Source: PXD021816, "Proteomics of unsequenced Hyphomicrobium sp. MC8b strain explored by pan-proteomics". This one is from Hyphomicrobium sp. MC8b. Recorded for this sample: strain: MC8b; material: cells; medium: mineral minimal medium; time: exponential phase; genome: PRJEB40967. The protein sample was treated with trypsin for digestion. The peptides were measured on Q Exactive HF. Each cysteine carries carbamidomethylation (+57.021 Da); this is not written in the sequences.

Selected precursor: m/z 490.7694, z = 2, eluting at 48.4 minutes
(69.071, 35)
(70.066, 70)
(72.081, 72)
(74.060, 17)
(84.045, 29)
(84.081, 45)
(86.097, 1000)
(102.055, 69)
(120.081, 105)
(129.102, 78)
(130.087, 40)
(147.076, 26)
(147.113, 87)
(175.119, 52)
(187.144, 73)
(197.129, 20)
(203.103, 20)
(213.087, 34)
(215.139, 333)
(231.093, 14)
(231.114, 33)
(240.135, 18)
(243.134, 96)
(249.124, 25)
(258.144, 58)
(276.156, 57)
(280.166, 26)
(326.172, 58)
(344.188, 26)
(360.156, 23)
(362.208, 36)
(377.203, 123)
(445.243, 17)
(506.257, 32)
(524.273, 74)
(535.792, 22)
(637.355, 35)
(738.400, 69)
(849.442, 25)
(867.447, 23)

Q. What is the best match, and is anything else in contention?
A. IETLFTEK
Est. probability: 99%

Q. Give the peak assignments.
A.
y1+	147.113
y2+	276.156
y3+	377.203
y4+	524.273
y5+	637.355
y6+	738.400
y7+	867.447
b2+	243.134
y1-H2O+	129.102
y1-NH3+	130.087
y2-H2O+	258.144
y4-H2O+	506.257
y7-H2O+	849.442
b3-H2O+	326.172
a2+	215.139
internal FT-H2O	231.114
internal FT	249.124
internal TLF	362.208
imm. T	74.060
imm. E-H2O	84.045
imm. K-NH3	84.081
imm. L/I	86.097
imm. E	102.055
imm. F	120.081

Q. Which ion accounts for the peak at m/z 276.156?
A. Peak at m/z 276.156, assigned y2+: the last 2 residues (EK), charge 1+.